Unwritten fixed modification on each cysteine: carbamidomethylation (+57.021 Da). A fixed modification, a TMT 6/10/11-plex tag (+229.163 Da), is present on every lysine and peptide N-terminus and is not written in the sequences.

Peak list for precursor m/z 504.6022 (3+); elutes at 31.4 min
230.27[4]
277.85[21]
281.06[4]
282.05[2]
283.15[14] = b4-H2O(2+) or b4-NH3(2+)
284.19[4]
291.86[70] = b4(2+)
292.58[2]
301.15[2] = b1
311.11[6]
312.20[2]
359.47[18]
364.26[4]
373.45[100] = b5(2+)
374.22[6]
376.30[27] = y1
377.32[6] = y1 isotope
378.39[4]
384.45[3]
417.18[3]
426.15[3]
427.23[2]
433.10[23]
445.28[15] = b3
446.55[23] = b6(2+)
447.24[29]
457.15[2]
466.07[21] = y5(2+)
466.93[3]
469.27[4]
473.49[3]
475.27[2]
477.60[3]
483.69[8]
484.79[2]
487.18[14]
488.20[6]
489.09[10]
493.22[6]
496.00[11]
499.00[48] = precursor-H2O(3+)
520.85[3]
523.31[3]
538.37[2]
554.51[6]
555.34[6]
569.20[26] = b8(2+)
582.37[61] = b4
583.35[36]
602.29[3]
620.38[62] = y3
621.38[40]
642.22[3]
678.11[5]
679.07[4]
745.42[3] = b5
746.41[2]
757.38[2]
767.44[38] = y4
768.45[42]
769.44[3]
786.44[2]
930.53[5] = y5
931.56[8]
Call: ASGHYFDEK
Reliability: 0.99
Alternatives: none found
Modified residues: only the fixed ones | Molecular formula: C63[13C]8H104N14[15N]2O20 | Calculated monoisotopic mass: 1510.7822 Da | Mass error: +1.7 ppm | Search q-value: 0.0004 | Protein match: Pre-mRNA cleavage complex 2 protein Pcf11 (PCF11, O94913) | Protein positions: 1185-1193 | Order taken from the database: S2-G3, D7-E8

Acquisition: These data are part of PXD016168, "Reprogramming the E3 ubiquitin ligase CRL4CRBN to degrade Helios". The origin of the sample is Homo sapiens. Recorded for this sample: run type: fraction series; strain: Jurkat; material: cells; health: T-cell acute lymphoblastic leukemia cell line; time: 4 hours; tmt channels: vehicle (DMSO) x3, ALV1 1 µM, ALV2 1 µM; fraction: 11. Enzyme: trypsin. Fragment spectra were generated by CID and measured on Orbitrap Fusion Lumos. MS2 resolution: low (0.5 m/z tolerance).